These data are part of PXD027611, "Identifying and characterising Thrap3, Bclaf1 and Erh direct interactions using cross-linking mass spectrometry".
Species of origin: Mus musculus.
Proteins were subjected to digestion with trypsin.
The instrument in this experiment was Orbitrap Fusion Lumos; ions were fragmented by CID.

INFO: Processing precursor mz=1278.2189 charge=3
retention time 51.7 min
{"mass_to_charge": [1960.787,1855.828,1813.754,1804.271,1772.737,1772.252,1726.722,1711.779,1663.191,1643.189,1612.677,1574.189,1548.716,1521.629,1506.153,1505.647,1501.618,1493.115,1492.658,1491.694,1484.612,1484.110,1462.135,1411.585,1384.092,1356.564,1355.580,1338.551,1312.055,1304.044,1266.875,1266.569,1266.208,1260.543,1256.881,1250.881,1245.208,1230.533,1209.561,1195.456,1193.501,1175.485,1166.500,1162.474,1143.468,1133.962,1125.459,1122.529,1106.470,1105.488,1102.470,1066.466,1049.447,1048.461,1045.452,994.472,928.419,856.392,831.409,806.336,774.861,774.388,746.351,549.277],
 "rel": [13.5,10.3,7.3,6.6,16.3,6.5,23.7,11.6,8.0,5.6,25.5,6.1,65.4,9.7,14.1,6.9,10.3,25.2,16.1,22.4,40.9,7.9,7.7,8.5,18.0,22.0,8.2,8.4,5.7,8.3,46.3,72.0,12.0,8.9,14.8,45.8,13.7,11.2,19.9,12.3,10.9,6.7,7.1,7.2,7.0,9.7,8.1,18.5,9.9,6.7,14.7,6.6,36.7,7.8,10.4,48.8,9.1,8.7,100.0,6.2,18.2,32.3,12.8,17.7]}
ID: QPSGGQMHSGVGSYQQNSM[Oxidation]GSYGPQGSQYGPQGGYPR
Conf.: very high, 99%
Mods: oxidation on M19 | Calculated monoisotopic mass: 3831.6390 Da | Precursor error: -1.1 ppm | Share of listed intensity explained: 73% | Source protein: AT-rich interactive domain-containing protein 1A (Arid1a, A2BH40) | Taxon: Mus musculus | Observed mass: 3831.635 Da | Residues the ladder does not order: Q1-P2, S3-M7, G10-V11, S18-M19, G20-S21, P24-G26, P31-Q32, G33-R37
Explained peaks:
ion	m/z
y8	831.41
y15	1548.72
y9	994.47
b15-NH3	1484.61
b11-NH3	1049.45
y7	774.39
b16-NH3	1612.68
b29-NH3++	1493.12
b17-NH3	1726.72
y14	1491.69
b14-NH3	1356.56
y11	1209.56
y10	1122.53
y15++	774.86
y26++	1384.09
y5	549.28
b35-NH3++	1772.74
parent-CH4SO+++	1256.88
y21++	1102.47
y29++ M+1	1506.15
b19-NH3	1960.79
y14++	746.35
y16	1711.78
y23++	1230.53
b13-NH3	1193.50
y20++	1045.45
y18	1855.83
b29++	1501.62
b12-NH3	1106.47
b30-NH3++	1521.63
b22-H2O++	1133.96
y18++	928.42
y16++	856.39
b28-NH3++	1411.59
y25++	1355.58
b11-H2O	1048.46
y28++	1462.14
b18-NH3	1813.75
b23-H2O++	1162.47
y22++	1166.50
y29++	1505.65
b12-H2O	1105.49
y35++	1804.27
b11	1066.47
y30++	1574.19
y24++	1312.06